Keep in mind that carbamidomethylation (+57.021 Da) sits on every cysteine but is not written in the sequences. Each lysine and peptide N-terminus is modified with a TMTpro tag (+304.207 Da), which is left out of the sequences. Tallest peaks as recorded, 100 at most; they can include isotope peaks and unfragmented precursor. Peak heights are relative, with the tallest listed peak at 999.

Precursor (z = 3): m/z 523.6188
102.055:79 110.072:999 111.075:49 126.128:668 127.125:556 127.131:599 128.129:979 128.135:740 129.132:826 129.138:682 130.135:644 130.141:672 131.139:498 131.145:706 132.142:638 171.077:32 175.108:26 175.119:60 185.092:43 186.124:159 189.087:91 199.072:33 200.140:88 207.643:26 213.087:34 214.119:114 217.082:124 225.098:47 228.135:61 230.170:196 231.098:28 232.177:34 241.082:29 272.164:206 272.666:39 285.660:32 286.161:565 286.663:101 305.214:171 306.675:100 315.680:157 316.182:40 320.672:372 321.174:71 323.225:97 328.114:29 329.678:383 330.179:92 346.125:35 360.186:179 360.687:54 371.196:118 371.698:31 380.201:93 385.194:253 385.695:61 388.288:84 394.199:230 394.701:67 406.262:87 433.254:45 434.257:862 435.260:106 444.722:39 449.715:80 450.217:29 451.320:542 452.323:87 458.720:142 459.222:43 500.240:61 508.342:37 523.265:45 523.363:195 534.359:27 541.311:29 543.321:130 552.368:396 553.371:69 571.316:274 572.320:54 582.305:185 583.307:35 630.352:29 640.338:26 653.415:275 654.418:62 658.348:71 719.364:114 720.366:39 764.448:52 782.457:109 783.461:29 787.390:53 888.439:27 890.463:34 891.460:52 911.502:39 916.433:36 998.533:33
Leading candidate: EHSEETTK (almost certain)
Formula: C54[13C]14H111N13[15N]4O24; Theoretical neutral mass: 1567.8339 Da; Mass error: +0.4 ppm; Share of listed intensity explained: 84%; Backbone bonds with an ion: 7 of 7; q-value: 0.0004; Precursor neutral mass: 1567.835 Da; Order taken from the database: none
What each peak is: y1 = 451.320, y2 = 552.368, y3 = 653.415, y4 = 782.457, y5 = 911.502, y6 = 998.533, b1 = 434.257, b2 = 571.316, b2^2+ = 286.161, b3 = 658.348, b3^2+ = 329.678, b4 = 787.390, b4^2+ = 394.199, b5 = 916.433, b5^2+ = 458.720, y2-H2O = 534.359, y4-H2O = 764.448, b3-H2O = 640.338, b3-H2O^2+ = 320.672, b4-H2O^2+ = 385.194, b5-H2O^2+ = 449.715, b6-H2O^2+ = 500.240, a1 = 406.262, a2 = 543.321, a3 = 630.352, a5 = 888.439, int. SE-CO = 189.087, int. SE-H2O = 199.072, int. ET-H2O = 213.087, int. SE = 217.082, int. HS = 225.098, int. ET = 231.098, int. SEE-H2O = 328.114, int. SEE = 346.125, Imm-E = 102.055, Imm-H = 110.072, whole tag = 305.214, tag reporter = 126.128, tag reporter = 127.125, tag reporter = 127.131, tag reporter = 128.129, tag reporter = 128.135, tag reporter = 129.132, tag reporter = 129.138, tag reporter = 130.135, tag reporter = 130.141, tag reporter = 131.139, tag reporter = 131.145, tag reporter = 132.142, Imm-H iso1 = 111.075, b2^2+ iso1 = 286.663, b3-H2O^2+ iso1 = 321.174, b3^2+ iso1 = 330.179, b4-H2O^2+ iso1 = 385.695, b4^2+ iso1 = 394.701, b1 iso1 = 435.260, b5-H2O^2+ iso1 = 450.217, y1 iso1 = 452.323, b5^2+ iso1 = 459.222, y2 iso1 = 553.371, b2 iso1 = 572.320, y3 iso1 = 654.418, y4 iso1 = 783.461

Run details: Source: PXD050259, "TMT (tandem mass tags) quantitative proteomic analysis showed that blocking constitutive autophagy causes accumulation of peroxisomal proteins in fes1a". The sample is from Arabidopsis thaliana. Sample details: material: seedlings; medium: MS solid medium. The peptides come from proteins digested with trypsin. Instrument used: Q Exactive HF. Fragmentation used: HCD.